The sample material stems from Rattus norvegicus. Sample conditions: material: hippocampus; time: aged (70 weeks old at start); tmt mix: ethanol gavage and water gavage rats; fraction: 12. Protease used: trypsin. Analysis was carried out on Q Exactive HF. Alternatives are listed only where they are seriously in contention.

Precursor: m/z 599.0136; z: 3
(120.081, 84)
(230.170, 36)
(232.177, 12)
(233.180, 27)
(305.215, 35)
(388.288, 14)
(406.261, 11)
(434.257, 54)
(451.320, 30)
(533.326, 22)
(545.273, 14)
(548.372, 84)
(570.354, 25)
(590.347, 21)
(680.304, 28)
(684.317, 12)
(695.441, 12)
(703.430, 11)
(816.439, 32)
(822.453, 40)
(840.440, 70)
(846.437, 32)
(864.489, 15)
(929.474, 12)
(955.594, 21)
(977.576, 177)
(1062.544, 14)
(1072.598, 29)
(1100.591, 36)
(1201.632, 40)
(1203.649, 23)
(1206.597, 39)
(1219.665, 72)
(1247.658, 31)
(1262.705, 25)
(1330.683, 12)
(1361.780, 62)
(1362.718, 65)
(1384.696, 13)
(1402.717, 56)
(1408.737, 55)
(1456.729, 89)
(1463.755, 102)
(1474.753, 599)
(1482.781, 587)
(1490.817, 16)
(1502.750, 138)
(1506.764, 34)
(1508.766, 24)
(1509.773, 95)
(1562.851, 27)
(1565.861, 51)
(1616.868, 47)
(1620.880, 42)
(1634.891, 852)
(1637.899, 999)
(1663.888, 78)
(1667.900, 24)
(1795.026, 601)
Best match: (+304.21)-EVGLDLFFPK(+304.21) and a sodium ion in place of a proton (+21.982 Da), position not fixed by the fragments (prob. 40%)
Assignments:
451.320  y1
548.372  y2
695.441  y3
955.594  y5
1262.705  y8
1361.780  y9
434.257  b1
533.326  b2
590.347  b3
703.430  b4
840.440  b5
1100.591  b7
1247.658  b8
406.261  a1
1072.598  a7
1219.665  a8
1795.026  precursor
120.081  Imm-F
305.215  tag ion